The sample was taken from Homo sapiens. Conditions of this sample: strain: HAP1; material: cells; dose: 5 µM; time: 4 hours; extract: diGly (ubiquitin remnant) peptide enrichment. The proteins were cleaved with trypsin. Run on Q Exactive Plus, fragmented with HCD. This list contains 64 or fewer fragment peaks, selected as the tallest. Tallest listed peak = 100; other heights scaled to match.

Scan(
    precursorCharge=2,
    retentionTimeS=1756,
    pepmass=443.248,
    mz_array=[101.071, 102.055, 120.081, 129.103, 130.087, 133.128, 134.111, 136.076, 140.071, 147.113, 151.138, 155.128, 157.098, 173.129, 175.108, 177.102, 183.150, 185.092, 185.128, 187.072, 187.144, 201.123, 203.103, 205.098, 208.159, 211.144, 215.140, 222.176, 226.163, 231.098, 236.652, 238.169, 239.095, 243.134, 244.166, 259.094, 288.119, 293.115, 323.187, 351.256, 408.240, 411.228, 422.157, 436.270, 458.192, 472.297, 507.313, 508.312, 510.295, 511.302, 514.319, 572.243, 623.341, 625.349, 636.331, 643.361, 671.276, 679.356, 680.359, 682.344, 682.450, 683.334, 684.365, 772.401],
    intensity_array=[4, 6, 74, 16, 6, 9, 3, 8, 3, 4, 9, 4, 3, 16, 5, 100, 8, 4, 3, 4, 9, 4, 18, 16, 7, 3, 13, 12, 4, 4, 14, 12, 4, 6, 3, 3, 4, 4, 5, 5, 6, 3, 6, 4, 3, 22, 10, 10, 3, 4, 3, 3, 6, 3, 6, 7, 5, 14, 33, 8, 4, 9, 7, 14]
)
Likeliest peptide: IEEYISK(+4)
Certainty: 0.70
Runners-up: LEEYISK(+4), probability 0.20
Fragment assignments (best match): 151.14: y1+ | 238.17: y2+ | 351.26: y3+ | 514.32: y4+ | 643.36: y5+ | 772.40: y6+ | 243.13: b2+ | 133.13: y1-H2O+ | 134.11: y1-NH3+ | 625.35: y5-H2O+ | 215.14: a2+ | 102.06: immonium E | 136.08: immonium Y